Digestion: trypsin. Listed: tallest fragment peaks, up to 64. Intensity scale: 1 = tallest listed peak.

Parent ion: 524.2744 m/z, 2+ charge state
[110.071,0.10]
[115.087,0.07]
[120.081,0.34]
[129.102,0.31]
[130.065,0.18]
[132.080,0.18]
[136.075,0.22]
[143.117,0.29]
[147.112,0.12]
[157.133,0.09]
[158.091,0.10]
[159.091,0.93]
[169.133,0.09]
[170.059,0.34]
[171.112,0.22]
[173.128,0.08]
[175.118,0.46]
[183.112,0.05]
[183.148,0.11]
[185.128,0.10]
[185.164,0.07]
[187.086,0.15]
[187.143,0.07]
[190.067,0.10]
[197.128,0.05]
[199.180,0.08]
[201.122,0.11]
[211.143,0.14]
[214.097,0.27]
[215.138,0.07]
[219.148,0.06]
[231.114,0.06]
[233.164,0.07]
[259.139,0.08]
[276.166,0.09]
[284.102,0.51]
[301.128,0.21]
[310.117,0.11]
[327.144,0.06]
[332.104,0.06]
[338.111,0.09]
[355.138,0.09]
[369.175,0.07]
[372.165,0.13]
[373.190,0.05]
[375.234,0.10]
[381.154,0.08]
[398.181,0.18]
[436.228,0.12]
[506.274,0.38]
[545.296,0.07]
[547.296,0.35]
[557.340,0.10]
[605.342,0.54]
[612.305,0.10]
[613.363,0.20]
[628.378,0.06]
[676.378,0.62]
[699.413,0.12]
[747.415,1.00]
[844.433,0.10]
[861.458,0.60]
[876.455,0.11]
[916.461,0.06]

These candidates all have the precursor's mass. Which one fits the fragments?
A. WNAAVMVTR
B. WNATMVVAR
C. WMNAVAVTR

Choose A, WNAAVMVTR. For the b and y ions, the match counts are 10 for A, 6 for B and 4 for C.

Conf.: 99%
What each peak is: 143.12 (internal-AV-CO), 158.09 (y1-NH3), 159.09 (immonium W), 171.11 (internal-AV), 173.13 (internal-VT-CO), 175.12 (y1), 183.11 (internal-VT-H2O), 201.12 (internal-VT), 231.11 (internal-VM), 259.14 (y2-NH3), 276.17 (y2), 284.10 (b2-NH3), 301.13 (b2), 355.14 (b3-NH3), 372.17 (b3), 373.19 (internal-AAVM), 375.23 (y3), 506.27 (y4), 605.34 (y5), 676.38 (y6), 747.42 (y7), 844.43 (y8-NH3), 861.46 (y8)